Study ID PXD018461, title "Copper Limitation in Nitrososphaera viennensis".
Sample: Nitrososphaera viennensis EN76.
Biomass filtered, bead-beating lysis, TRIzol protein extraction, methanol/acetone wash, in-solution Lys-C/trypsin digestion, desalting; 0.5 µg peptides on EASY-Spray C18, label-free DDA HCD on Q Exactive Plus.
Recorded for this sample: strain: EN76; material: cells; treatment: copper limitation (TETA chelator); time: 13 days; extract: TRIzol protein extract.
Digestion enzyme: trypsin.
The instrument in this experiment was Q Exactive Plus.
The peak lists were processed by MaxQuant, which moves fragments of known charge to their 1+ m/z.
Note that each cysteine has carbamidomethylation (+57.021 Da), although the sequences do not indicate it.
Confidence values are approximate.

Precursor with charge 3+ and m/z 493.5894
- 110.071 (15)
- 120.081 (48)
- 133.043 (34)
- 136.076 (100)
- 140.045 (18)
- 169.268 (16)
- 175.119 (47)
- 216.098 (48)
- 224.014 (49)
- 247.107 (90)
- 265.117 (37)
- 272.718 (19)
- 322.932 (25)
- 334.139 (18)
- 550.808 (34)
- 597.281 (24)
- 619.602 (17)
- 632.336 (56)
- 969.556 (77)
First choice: TNYMSTISHLRR
Confidence: highly likely, 90%
Other candidates: -
PTMs: none
Bonds covered: 4 of 11
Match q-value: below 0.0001
Protein match: DNA-directed RNA polymerase subunit beta (rpoB, A0A060HG39)
Neutral mass: 1477.746 Da
Stretches of unproven order: T1-N2, S5-R11
Fragment assignments: [(175.12, "y1"), (969.56, "y8"), (550.81, "y9^2"), (632.34, "y10^2"), (216.10, "b2"), (110.07, "immonium H"), (136.08, "immonium Y")]